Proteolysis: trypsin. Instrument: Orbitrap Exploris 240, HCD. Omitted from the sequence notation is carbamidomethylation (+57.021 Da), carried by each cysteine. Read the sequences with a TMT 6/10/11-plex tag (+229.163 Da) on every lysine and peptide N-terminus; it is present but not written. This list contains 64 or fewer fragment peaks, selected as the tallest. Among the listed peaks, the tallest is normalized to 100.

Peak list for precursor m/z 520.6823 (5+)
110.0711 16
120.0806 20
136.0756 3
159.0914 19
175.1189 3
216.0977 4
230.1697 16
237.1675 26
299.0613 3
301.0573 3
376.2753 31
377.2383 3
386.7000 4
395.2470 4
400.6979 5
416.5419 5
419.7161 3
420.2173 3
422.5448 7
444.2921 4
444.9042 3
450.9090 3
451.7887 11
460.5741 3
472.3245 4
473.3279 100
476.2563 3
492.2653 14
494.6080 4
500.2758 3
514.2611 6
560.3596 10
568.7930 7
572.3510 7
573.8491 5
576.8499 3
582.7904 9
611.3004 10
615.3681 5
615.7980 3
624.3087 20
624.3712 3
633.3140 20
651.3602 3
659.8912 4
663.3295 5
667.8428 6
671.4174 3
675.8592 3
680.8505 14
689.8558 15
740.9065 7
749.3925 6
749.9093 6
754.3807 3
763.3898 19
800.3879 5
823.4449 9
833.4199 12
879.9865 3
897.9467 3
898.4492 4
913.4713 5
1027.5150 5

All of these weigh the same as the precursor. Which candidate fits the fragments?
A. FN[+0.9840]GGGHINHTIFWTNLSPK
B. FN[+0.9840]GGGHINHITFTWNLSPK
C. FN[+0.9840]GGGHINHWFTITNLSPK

Answer: A
Per candidate, the matched b and y ions number 17 for A, 15 for B and 13 for C.

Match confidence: very strong, 99%
Annotated peaks:
m/z 376.2753: y1
m/z 473.3279: y2
m/z 237.1675: y2^2+
m/z 560.3596: y3
m/z 377.2383: b1
m/z 492.2653: b2
m/z 663.3295: b5
m/z 800.3879: b6
m/z 400.6979: b6^2+
m/z 913.4713: b7
m/z 1027.5150: b8
m/z 514.2611: b8^2+
m/z 582.7904: b9^2+
m/z 633.3140: b10^2+
m/z 422.5448: b10^3+
m/z 689.8558: b11^2+
m/z 763.3898: b12^2+
m/z 624.3087: b10-H2O^2+
m/z 680.8505: b11-H2O^2+
m/z 754.3807: b12-H2O^2+
m/z 897.9467: b14-H2O^2+
m/z 216.0977: int(TN)
m/z 110.0711: immonium H
m/z 120.0806: immonium F
m/z 159.0914: immonium W
m/z 230.1697: whole tag
m/z 898.4492: b14-H2O^2+ M+1